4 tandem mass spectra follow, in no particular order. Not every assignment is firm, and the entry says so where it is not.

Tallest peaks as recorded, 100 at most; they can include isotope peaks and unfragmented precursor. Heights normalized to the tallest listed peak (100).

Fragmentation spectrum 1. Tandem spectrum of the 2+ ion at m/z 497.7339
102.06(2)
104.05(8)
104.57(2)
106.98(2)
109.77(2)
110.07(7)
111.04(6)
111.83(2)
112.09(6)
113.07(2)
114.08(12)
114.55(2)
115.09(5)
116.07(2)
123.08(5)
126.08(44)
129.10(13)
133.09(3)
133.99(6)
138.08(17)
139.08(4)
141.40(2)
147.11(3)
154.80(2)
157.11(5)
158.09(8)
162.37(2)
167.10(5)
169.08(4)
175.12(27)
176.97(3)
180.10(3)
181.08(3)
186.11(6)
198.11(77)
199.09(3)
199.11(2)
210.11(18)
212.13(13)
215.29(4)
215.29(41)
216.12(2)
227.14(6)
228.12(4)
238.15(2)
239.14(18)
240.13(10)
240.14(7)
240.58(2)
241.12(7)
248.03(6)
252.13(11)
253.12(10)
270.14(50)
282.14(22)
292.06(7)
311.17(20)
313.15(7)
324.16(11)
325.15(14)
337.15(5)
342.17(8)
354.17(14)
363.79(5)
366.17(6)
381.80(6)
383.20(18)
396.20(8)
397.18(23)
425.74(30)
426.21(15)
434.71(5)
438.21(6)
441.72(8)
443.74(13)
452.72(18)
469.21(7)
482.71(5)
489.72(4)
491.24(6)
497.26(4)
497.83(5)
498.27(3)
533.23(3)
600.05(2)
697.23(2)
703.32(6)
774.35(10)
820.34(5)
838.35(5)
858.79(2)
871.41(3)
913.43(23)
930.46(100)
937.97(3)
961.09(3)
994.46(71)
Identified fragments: y1 (175.12); y4 (491.24); y7 (838.35); b7 (820.34); y1-H2O (157.11); y1-NH3 (158.09); y6-CH4SO (703.32); y7-CH4SO (774.35); prec (994.46); E immonium (102.06); M immonium (104.05); R-NH3 immonium (112.09)
Candidates:
1. RAM(+15.99)EQGMR, likely, 75%

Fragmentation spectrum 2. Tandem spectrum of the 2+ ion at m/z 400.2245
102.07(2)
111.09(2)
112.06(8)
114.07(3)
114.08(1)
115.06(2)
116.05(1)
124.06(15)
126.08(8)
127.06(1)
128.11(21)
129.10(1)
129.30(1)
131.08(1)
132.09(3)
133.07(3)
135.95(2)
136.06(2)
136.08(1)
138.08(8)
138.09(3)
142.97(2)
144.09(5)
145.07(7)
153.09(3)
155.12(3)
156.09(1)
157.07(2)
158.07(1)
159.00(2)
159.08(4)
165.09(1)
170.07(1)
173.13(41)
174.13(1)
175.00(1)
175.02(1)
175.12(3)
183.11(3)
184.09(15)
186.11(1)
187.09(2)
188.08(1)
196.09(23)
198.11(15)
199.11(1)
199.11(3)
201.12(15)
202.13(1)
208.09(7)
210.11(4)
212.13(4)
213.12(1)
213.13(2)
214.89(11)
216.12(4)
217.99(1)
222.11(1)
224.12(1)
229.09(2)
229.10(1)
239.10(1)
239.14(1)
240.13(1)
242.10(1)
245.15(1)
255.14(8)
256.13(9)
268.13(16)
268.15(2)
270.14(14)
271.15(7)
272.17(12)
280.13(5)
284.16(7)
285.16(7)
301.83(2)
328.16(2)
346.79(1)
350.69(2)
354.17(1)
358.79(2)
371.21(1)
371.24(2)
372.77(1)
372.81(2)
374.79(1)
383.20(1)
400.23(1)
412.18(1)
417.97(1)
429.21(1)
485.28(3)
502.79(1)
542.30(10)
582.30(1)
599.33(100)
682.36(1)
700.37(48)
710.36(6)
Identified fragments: y1 (175.12); y2 (272.17); y3 (371.24); y4 (485.28); y5 (542.30); y6 (599.33); y7 (700.37); y7²⁺ (350.69); b2 (201.12); b5 (429.21); y2-NH3 (255.14); y6-NH3 (582.30); y7-H2O (682.36); b2-H2O (183.11); b3-H2O (240.13); b5-NH3 (412.18); a2 (173.13); TG-CO internal (131.08); TG internal (159.08); GGN internal (229.09); GGNV internal (328.16); a2 isotope (174.13); b2 isotope (202.13)
Candidates:
1. VTGGNVPR, near certain, 99%
Calculated monoisotopic mass: 798.4348 Da
Share of listed intensity explained: 46%
Protein: Elongation factor G 1 (fusA, P28371)
Residues: 526-533
Species: Synechocystis sp.

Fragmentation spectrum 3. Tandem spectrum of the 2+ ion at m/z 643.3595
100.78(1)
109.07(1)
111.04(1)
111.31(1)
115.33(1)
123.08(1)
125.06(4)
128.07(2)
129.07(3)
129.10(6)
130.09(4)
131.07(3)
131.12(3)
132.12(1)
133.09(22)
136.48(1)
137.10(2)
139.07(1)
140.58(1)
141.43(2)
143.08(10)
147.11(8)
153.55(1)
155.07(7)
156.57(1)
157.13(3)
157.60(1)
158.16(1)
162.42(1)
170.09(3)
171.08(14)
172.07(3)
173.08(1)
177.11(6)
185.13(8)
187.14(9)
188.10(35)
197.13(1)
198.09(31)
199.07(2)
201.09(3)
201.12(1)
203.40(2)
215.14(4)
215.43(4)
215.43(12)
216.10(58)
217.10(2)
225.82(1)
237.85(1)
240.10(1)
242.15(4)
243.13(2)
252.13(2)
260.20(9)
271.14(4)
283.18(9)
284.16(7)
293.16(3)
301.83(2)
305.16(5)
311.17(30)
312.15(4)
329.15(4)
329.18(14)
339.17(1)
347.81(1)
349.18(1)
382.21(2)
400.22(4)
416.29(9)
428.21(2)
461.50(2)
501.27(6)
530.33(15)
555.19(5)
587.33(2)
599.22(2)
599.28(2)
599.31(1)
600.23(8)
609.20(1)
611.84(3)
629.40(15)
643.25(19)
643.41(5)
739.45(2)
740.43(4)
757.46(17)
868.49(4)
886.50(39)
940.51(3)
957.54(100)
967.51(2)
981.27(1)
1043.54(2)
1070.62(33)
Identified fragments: y1 (147.11); y2 (260.20); y4 (416.29); y5 (530.33); y6 (629.40); y7 (757.46); y8 (886.50); y9 (957.54); y10 (1070.62); b2 (216.10); b3 (329.18); b4 (400.22); y1-H2O (129.10); y1-NH3 (130.09); y7-NH3 (740.43); y8-H2O (868.49); y9-NH3 (940.51); b2-H2O (198.09); b2-NH3 (199.07); b3-H2O (311.17); b3-NH3 (312.15); b4-H2O (382.21); a2 (188.10); IA-CO internal (157.13); NG internal (172.07); IA internal (185.13); TI-CO internal (187.14); TI-H2O internal (197.13); AE internal (201.09); TI internal (215.14); VNG internal (271.14); AEQ internal (329.15); AEQV internal (428.21); b2 isotope (217.10)
Candidates:
1. NTIAEQVNGVLK, near certain, 99%
Calculated monoisotopic mass: 1284.7038 Da
Share of listed intensity explained: 68%
Protein: Glyceraldehyde-3-phosphate dehydrogenase 2 (gap2, P80505)
Residues: 253-264
Species: Synechocystis sp.

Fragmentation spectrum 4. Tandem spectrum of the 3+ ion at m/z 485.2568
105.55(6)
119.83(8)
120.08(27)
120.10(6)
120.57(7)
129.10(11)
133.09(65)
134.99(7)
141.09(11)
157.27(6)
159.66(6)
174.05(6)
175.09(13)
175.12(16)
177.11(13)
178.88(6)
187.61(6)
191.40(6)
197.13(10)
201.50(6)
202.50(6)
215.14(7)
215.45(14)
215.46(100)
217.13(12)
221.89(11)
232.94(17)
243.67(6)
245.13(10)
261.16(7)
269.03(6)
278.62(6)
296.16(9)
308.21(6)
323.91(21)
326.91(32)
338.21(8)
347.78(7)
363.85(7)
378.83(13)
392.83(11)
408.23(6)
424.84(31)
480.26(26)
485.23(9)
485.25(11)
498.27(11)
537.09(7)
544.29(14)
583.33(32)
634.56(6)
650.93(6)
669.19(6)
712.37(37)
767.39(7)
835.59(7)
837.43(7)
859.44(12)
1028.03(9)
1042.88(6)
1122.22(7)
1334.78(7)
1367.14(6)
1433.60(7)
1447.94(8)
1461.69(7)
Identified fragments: y1 (175.12); y5 (583.33); y6 (712.37); y7 (859.44); b5 (498.27); b3-NH3 (296.16); b5-H2O (480.26); prec³⁺ (485.25); F immonium (120.08)
Candidates:
1. QLAANPFESIAHR, very likely, 90%
Calculated monoisotopic mass: 1452.7474 Da
Share of listed intensity explained: 21%
Protein: S-methyl-5'-thioadenosine phosphorylase (mtnP, P0DJF8)
Residues: 281-293
Species: Synechocystis sp.

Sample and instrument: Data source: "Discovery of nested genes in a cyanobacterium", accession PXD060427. Species of origin: Synechocystis sp. PCC 6803. The study combined ribosome profiling and deep proteomics to identify nested genes in the cyanobacterium Synechocystis sp. PCC 6803. FLAG-tagged proteins, including nested-gene products and their host-gene products, with sfGFP-FLAG as control, were expressed from a rhamnose-inducible plasmid and subjected to anti-FLAG co-immunoprecipitation in triplicate. Cleaved with trypsin. The experiment used Q Exactive HF as its mass spectrometer. Processing: isotope clusters collapsed and converted to charge 1; other peaks left as measured.